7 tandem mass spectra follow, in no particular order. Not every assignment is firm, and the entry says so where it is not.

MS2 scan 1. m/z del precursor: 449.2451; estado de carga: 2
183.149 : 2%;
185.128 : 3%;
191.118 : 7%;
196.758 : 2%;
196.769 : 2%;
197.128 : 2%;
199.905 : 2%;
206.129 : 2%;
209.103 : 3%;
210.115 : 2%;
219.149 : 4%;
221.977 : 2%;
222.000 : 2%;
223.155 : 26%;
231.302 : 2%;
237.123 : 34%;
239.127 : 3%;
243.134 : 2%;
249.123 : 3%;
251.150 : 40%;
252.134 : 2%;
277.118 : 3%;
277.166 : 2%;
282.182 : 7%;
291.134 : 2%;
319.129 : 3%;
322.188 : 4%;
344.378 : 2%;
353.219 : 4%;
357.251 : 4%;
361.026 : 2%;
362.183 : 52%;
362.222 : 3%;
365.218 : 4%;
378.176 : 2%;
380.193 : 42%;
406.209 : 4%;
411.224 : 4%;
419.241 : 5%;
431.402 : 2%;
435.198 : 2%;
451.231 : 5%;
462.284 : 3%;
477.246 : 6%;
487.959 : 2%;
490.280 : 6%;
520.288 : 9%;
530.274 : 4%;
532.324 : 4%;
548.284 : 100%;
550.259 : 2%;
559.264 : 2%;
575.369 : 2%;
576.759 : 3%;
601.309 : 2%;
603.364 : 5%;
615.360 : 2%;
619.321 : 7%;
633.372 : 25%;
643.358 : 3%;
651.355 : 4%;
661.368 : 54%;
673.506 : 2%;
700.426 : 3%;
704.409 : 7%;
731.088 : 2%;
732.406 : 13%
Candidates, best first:
1. HIEPALAF (confidence 0.98)
Annotation: y2 = 237.12 | b2 = 251.15 | b3 = 380.19 | b4 = 477.25 | b4(2+) = 239.13 | b5 = 548.28 | b6 = 661.37 | b7 = 732.41 | b3-18 = 362.18 | b5-18 = 530.27 | b6-18 = 643.36 | a2 = 223.16 | a5 = 520.29 | a6 = 633.37 | a7 = 704.41 | int. AL = 185.13 | int. IE = 243.13 | int. PAL = 282.18 | int. PALA = 353.22 | int. IEPA = 411.22

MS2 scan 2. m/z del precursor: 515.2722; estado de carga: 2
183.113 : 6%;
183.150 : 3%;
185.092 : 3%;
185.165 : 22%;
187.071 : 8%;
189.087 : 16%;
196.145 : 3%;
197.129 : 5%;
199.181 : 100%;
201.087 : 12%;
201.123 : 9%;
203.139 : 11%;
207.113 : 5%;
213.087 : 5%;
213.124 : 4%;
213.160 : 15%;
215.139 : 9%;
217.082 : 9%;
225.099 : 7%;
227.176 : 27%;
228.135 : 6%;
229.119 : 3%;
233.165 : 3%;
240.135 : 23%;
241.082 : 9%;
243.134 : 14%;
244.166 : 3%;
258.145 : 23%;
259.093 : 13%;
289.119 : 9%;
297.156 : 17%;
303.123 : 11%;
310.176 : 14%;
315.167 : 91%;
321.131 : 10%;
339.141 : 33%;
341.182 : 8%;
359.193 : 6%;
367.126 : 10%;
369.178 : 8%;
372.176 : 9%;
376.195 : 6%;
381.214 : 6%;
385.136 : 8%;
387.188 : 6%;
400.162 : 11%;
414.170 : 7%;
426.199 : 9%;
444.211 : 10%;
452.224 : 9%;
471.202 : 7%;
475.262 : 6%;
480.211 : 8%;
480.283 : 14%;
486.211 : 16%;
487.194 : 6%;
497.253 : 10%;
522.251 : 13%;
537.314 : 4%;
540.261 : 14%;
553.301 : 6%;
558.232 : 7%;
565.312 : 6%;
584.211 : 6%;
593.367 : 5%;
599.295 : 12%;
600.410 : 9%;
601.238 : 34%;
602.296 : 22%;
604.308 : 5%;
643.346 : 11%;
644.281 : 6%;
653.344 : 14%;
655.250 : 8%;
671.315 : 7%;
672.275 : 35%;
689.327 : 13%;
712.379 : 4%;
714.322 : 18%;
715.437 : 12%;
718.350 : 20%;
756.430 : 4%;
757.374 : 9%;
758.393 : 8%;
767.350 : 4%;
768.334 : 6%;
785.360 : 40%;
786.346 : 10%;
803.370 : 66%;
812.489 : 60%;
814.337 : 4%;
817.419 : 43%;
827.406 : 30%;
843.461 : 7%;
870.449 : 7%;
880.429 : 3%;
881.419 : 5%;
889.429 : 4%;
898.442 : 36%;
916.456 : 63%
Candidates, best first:
1. ILNSHFDAL (confidence 0.99)
Annotation: y2 = 203.14 | y5 = 602.30 | y6 = 689.33 | y7 = 803.37 | y8 = 916.46 | b2 = 227.18 | b5 = 565.31 | b6 = 712.38 | b7 = 827.41 | b8 = 898.44 | y6-18 = 671.32 | y7-18 = 785.36 | y7-17 = 786.35 | b8-18 = 880.43 | b8-17 = 881.42 | a2 = 199.18 | a5 = 537.31 | a8 = 870.45 | int. LNS-18 = 297.16 | int. LNS = 315.17 | int. NSH-18 = 321.13 | int. NSH = 339.14 | int. HFD = 400.16 | int. LNSH = 452.22 | int. HFDA = 471.20 | int. NSHF = 486.21 | int. SHFD = 487.19

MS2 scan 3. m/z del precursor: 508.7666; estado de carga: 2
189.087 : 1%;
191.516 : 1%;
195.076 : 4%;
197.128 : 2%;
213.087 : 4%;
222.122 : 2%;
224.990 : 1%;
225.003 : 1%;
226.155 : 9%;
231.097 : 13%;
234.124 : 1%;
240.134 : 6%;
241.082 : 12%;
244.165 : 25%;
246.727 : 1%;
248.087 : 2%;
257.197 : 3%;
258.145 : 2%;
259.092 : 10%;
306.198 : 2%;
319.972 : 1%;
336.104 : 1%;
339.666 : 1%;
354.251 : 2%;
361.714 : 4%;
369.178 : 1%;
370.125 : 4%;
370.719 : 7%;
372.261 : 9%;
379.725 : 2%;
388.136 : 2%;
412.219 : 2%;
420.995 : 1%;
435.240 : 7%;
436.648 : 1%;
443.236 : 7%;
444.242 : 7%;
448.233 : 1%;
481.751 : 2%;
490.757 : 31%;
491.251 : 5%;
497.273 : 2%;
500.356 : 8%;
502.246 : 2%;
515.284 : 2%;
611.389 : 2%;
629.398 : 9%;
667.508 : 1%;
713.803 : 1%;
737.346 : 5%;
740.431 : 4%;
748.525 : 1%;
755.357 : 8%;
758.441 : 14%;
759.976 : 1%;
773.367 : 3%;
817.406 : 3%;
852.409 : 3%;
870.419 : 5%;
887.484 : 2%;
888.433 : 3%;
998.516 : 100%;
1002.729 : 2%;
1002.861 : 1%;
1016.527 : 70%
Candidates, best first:
1. EEEEKKPK (confidence 0.99)
Annotation: y2 = 244.17 | y3 = 372.26 | y4 = 500.36 | y5 = 629.40 | y6 = 758.44 | y6(2+) = 379.73 | y7 = 887.48 | y7(2+) = 444.24 | b2 = 259.09 | b3 = 388.14 | b6 = 773.37 | b7 = 870.42 | y2-18 = 226.16 | y3-18 = 354.25 | y5-18 = 611.39 | y5-18(2+) = 306.20 | y6-18 = 740.43 | y6-18(2+) = 370.72 | y7-18(2+) = 435.24 | b2-18 = 241.08 | b3-18 = 370.13 | b6-18 = 755.36 | b7-18 = 852.41 | a2 = 231.10 | p = 1016.53 | int. EEKK = 515.28

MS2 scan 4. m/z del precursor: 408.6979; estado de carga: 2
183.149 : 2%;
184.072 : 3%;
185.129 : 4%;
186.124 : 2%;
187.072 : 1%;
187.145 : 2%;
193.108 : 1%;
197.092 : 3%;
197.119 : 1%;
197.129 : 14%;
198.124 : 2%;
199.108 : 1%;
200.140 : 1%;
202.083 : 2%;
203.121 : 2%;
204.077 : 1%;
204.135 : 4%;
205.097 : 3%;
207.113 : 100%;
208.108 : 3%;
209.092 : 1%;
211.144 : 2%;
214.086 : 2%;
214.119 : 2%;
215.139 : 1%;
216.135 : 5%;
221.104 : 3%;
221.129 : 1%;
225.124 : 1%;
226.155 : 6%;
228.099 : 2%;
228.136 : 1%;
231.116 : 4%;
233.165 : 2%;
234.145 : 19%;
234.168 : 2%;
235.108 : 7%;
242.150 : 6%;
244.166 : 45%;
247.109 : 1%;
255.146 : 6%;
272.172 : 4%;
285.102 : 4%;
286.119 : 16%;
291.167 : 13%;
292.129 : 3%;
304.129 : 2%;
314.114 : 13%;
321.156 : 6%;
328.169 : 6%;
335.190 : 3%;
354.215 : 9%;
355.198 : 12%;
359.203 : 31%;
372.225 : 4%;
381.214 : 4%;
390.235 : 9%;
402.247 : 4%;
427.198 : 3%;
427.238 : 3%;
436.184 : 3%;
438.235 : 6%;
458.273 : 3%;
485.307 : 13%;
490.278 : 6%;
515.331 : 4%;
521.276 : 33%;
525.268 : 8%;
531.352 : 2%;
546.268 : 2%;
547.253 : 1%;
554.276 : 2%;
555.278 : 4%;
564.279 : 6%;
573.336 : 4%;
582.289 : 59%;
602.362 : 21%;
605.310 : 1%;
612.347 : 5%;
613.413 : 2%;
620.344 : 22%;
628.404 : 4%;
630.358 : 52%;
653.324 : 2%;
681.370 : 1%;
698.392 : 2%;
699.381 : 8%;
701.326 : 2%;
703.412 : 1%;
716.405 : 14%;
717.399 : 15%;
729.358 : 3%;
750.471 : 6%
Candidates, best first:
1. SFGSGFSK (confidence 0.99)
Annotation: y2 = 234.15 | y3 = 381.21 | y4 = 438.24 | y5 = 525.27 | y6 = 582.29 | y7 = 729.36 | b2 = 235.11 | b3 = 292.13 | b5 = 436.18 | y2-18 = 216.14 | y6-18 = 564.28 | a2 = 207.11 | int. GSG-18 = 184.07 | int. GSG = 202.08

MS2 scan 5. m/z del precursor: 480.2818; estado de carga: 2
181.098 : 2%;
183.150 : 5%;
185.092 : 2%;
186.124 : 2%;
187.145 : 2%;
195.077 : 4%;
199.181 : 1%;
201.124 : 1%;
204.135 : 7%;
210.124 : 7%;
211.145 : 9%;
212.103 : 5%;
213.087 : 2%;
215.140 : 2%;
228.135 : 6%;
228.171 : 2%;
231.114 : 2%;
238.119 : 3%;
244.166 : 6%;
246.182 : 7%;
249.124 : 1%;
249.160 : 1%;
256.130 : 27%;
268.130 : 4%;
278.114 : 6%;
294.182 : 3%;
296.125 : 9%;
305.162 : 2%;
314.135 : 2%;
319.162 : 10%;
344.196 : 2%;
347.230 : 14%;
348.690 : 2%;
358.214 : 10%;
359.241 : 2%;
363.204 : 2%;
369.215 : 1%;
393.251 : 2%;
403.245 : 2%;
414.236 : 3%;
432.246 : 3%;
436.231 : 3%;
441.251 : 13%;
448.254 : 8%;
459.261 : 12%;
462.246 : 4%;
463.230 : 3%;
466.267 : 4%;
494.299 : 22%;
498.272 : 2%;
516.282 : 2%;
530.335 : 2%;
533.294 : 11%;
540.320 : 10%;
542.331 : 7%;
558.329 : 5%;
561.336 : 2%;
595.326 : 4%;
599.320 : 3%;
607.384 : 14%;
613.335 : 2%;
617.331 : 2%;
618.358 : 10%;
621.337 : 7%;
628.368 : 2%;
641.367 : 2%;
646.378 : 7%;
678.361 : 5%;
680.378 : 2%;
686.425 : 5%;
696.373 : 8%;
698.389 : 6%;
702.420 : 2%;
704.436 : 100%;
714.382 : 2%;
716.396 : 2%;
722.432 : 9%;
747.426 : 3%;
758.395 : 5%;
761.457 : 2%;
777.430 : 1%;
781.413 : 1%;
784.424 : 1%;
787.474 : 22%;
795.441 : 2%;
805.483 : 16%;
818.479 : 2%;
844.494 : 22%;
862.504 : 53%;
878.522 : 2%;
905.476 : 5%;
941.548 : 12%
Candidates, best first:
1. PGTPLFTVK (confidence 0.99)
Annotation: y2 = 246.18 | y3 = 347.23 | y4 = 494.30 | y5 = 607.38 | y6 = 704.44 | y7 = 805.48 | y7(2+) = 403.25 | y8 = 862.50 | b3 = 256.13 | b5 = 466.27 | b6 = 613.34 | b7 = 714.38 | y2-18 = 228.17 | y6-18 = 686.43 | y7-18 = 787.47 | y8-18 = 844.49 | b3-18 = 238.12 | b5-18 = 448.25 | b6-18 = 595.33 | b7-18 = 696.37 | b8-18 = 795.44 | a3 = 228.14 | int. PL-28 = 183.15 | int. TV = 201.12 | int. PL = 211.15 | int. FT-18 = 231.11 | int. FT = 249.12 | int. PLF = 358.21 | int. GTPL = 369.22 | int. TPLF = 459.26 | int. PLFTV = 558.33

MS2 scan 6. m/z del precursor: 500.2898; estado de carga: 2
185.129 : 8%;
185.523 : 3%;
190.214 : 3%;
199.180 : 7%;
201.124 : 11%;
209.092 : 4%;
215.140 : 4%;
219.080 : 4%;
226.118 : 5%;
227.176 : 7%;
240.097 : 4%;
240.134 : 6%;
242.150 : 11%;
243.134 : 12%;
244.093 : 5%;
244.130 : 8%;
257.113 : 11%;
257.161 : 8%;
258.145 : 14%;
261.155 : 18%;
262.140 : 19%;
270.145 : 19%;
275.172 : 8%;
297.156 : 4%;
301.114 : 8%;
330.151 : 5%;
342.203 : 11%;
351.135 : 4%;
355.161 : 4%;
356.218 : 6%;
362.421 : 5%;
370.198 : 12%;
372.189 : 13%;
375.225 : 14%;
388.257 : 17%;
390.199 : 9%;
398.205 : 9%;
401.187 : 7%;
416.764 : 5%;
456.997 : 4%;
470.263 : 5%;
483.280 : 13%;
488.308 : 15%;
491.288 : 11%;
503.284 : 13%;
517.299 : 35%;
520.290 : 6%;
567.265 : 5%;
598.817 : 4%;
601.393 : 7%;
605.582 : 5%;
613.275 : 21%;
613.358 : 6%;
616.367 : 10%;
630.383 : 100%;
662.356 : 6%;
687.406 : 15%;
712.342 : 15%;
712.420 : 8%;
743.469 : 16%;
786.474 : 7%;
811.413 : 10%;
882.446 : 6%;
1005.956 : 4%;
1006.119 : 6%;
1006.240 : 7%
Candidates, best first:
1. [+27.9949]-IDIIELQK (confidence 0.90)
Annotation: y2 = 275.17 | y3 = 388.26 | y4 = 517.30 | y5 = 630.38 | y6 = 743.47 | b2 = 257.11 | b3 = 370.20 | b4 = 483.28 | y2-18 = 257.16 | y2-17 = 258.15 | y5-17 = 613.36 | a3 = 342.20 | p-18(2+) = 491.29 | int. IIE = 356.22

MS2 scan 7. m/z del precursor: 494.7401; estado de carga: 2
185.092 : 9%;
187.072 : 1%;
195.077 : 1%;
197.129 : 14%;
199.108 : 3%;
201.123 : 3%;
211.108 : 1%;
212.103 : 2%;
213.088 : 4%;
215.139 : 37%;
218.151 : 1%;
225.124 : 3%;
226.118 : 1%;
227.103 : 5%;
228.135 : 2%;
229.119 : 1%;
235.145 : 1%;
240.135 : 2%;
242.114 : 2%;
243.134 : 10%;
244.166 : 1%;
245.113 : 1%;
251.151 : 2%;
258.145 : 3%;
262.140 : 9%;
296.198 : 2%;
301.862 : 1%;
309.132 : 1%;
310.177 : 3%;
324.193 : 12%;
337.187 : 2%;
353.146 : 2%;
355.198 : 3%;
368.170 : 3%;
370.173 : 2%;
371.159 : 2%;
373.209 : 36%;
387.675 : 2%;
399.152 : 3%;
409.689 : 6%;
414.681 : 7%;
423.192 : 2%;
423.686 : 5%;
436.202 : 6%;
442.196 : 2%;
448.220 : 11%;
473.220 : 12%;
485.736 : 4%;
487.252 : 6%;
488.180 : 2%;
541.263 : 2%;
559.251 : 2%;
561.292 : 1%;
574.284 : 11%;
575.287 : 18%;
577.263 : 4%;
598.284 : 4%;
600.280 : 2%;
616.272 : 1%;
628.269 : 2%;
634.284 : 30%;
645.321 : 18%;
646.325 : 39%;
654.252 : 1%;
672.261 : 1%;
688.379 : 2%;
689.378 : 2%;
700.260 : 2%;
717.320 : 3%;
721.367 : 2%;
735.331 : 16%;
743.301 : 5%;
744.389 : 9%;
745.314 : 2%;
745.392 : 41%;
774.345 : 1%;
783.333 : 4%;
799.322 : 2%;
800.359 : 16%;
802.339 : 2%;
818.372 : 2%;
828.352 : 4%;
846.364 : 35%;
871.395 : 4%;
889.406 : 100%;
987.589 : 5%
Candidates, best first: unassigned

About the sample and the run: Derived from Saccharomyces cerevisiae. Proteins were cut into peptides with trypsin. The data come from Orbitrap Fusion Lumos. The peak lists were processed by MaxQuant, which moves fragments of known charge to their 1+ m/z.